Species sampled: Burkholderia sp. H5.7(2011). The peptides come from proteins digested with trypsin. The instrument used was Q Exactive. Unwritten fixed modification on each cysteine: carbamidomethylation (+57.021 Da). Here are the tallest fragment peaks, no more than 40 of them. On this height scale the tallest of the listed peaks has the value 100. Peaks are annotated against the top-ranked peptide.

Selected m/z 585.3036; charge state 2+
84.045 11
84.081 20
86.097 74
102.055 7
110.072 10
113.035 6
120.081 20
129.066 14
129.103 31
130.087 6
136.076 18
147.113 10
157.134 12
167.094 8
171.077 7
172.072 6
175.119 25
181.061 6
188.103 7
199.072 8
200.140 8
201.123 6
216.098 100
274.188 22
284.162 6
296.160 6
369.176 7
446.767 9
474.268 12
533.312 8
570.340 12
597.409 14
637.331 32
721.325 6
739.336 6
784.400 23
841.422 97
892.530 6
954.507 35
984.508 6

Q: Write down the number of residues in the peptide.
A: A total of 10 residues.

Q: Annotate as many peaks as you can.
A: {"175.119": "y1", "274.188": "y2", "474.268": "y4", "637.331": "y5", "784.400": "y6", "841.422": "y7", "954.507": "y8", "216.098": "b2", "199.072": "b2-NH3", "369.176": "b4-NH3", "188.103": "a2", "84.045": "imm. E-H2O", "86.097": "imm. L/I", "102.055": "imm. E", "120.081": "imm. F", "136.076": "imm. Y"}

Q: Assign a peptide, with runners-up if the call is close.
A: TNIGFYAEVR
Certainty: confident, 99%

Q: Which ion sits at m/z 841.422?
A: The signal at m/z 841.422 is annotated y7: the last 7 residues (GFYAEVR), charge 1+.